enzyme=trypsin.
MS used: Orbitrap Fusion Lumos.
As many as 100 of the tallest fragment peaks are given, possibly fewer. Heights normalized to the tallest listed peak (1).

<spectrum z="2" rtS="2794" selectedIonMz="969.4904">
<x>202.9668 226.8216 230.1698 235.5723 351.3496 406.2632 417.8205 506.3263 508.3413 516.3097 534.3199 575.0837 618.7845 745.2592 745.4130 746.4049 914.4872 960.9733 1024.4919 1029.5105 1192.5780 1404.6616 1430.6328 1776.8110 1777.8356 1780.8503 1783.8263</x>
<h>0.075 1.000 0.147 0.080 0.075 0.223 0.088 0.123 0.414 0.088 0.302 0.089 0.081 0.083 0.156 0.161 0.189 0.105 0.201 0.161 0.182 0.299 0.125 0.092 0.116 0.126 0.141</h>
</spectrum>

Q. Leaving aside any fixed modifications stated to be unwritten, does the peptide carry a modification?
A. Yes, the following: a TMTpro tag on the N-terminus and a TMTpro tag on K11.

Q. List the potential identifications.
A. [+304.2071]-TQPDYDYQDGK[+304.2071]
Probability: 99%
Other contenders: none in contention

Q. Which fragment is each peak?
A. 406.2632 -> b1; 506.3263 -> a2; 508.3413 -> y2; 516.3097 -> b2-H2O; 534.3199 -> b2; 746.4049 -> b4; 914.4872 -> y5; 960.9733 -> precursor-NH3^2; 1024.4919 -> b6; 1029.5105 -> y6; 1192.5780 -> y7; 1404.6616 -> y9; 1430.6328 -> b9

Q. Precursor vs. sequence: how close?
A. Calculation gives m/z 969.4905, hence an error of -0.1 ppm.

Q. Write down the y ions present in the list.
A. y2, y5, y6, y7 and y9.

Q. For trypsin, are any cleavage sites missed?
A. Count: 0.